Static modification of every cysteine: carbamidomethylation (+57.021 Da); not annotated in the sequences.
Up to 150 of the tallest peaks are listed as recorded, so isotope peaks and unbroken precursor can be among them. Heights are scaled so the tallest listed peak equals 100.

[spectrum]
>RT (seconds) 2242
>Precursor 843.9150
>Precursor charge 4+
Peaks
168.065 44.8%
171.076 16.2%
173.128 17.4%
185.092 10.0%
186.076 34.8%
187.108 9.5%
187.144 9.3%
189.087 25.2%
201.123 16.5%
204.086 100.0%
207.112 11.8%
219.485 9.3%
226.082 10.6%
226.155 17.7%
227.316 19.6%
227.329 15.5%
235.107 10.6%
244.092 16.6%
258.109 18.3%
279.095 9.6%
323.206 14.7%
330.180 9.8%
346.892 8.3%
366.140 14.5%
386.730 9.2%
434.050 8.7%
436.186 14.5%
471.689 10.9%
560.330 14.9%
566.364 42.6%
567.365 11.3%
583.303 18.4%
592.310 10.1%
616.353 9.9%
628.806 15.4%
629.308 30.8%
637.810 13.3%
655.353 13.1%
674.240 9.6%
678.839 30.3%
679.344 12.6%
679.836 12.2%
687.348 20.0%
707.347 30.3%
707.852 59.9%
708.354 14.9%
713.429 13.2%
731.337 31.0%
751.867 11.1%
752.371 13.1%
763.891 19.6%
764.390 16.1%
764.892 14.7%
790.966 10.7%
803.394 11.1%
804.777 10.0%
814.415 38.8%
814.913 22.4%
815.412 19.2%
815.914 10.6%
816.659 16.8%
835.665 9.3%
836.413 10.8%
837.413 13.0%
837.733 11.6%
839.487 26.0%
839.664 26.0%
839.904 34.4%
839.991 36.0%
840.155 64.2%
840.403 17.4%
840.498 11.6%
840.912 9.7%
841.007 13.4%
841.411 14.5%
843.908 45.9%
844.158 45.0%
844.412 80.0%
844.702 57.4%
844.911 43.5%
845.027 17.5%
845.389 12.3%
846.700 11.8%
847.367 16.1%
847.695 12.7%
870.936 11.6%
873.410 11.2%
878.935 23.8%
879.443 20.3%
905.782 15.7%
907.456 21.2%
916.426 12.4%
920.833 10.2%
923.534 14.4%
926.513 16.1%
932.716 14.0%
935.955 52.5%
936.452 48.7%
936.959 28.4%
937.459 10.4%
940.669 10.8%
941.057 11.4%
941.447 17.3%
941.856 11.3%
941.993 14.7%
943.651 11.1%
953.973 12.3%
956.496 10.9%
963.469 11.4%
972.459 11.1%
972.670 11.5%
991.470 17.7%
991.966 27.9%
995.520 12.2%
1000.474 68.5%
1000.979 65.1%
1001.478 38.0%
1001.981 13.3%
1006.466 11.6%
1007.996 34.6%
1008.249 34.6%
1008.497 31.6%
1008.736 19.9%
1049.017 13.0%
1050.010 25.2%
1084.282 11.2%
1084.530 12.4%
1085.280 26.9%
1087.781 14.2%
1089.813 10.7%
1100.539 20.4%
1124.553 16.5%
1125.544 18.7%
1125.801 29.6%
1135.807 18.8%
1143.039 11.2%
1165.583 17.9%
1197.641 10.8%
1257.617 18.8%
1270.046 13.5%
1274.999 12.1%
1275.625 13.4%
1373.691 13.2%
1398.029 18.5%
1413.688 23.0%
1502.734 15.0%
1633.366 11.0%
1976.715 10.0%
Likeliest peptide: FSLLGHASISCTVENETIGVWRPSPPTCEK, highly likely, 90%
Modified residues: only the fixed ones; Molecular formula: C147H230N40O47S2; Precursor error: +0.9 ppm; Bonds covered: 15 of 29; Order taken from the database: F1-S2, L3-H6, A7-I9, S10-C11, W21-S24, P25-T27, C28-K30
Peak annotations: 207.112 a2, 235.107 b2, 330.180 b3-H2O, 436.186 y3, 628.806 b12-H2O 2+, 629.308 y10 2+, 637.810 b12 2+, 655.353 b6, 678.839 y11 2+, 679.344 y11 2+ isotope, 687.348 b13 2+, 707.347 y12 2+, 731.337 y6, 751.867 b14 2+, 752.371 b14 2+ isotope, 763.891 y13 2+, 764.390 y13 2+ isotope, 764.892 y13 2+ 2nd isotope, 814.415 y14 2+, 814.913 y14 2+ isotope, 815.412 y14 2+ 2nd isotope, 815.914 y14 2+ 3rd isotope, 839.664 precursor-NH3 4+, 843.908 precursor 4+, 844.158 precursor 4+ isotope, 844.412 precursor 4+ 2nd isotope, 873.410 b16 2+, 878.935 y15 2+, 879.443 y15 2+ isotope, 926.513 b9, 935.955 y16 2+, 936.452 y16 2+ isotope, 936.959 y16 2+ 2nd isotope, 937.459 y16 2+ 3rd isotope, 991.470 y17-H2O 2+, 991.966 y17-NH3 2+, 995.520 b10-H2O, 1000.474 y17 2+, 1000.979 y17 2+ isotope, 1001.478 y17 2+ 2nd isotope, 1001.981 y17 2+ 3rd isotope, 1050.010 y18 2+, 1100.539 y19 2+, 1143.039 b21-NH3 2+, 1257.617 y10, 1373.691 b13, 1413.688 y12, 1502.734 b14

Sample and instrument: Conditions of this sample: material: plasma. For digestion, trypsin was used. Acquired with HCD fragmentation.